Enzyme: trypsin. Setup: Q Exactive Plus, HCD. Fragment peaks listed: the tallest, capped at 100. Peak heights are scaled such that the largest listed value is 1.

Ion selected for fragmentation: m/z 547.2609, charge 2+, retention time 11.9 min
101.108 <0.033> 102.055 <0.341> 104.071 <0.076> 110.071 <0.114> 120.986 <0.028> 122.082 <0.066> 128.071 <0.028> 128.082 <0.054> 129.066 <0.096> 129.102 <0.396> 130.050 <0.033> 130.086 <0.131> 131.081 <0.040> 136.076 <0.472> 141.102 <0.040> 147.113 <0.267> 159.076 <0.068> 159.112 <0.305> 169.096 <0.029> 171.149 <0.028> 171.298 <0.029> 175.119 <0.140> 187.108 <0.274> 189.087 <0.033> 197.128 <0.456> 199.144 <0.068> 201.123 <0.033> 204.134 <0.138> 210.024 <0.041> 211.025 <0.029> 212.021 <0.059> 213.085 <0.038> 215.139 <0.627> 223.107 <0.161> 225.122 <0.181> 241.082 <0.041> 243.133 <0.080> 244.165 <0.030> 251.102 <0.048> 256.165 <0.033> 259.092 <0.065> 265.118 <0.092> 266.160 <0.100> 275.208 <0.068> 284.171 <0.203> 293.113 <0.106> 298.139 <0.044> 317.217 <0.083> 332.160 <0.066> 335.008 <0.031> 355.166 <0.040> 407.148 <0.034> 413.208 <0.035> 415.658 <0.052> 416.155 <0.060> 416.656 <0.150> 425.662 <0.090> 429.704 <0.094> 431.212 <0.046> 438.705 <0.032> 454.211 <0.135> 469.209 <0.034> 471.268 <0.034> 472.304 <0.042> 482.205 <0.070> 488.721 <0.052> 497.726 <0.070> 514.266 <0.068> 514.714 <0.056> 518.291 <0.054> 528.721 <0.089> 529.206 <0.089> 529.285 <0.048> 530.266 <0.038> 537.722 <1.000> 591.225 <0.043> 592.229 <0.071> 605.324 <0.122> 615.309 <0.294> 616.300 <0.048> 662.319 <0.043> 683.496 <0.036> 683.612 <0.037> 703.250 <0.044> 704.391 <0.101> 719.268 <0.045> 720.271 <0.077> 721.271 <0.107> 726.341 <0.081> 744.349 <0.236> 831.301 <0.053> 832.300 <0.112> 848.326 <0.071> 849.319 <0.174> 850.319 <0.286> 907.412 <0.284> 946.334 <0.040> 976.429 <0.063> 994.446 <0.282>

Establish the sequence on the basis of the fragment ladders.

From precursor m/z 547.2609 and charge 2+, the neutral mass comes to 1092.507 Da.

y series, read from the C-terminus, starting from water plus a proton (19.018):
y1 147.113: +128.095 = K
y2 284.171: +137.058 = H
y4 514.266: +230.095 = a gap (could be E + T, or M + V, in either order)
y5 615.309: +101.043 = T
y6 744.349: +129.040 = E
y7 907.412: +163.063 = Y
y8 994.446: +87.034 = S
MH+ minus the last y ion: 99.07 = V

Sequence with mass gaps: VSYET[gap 230.095]HK.

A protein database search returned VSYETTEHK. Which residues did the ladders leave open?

230.095 = TE (calculated 230.090)
Total: 1092.509 Da calculated, 1092.507 Da from the precursor.

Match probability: 0.99
Explained peaks:
- K immonium, 101.108
- E immonium, 102.055
- H immonium, 110.071
- y1-H2O, 129.102
- y1-NH3, 130.086
- Y immonium, 136.076
- y1, 147.113
- a2, 159.112
- b2-H2O, 169.096
- b2, 187.108
- y2-H2O, 266.160
- y2, 284.171
- b3-H2O, 332.160
- y7++, 454.211
- y8-H2O++, 488.721
- y8++, 497.726
- y4, 514.266
- y5, 615.309
- y6-H2O, 726.341
- y6, 744.349
- y7, 907.412
- y8-H2O, 976.429
- y8, 994.446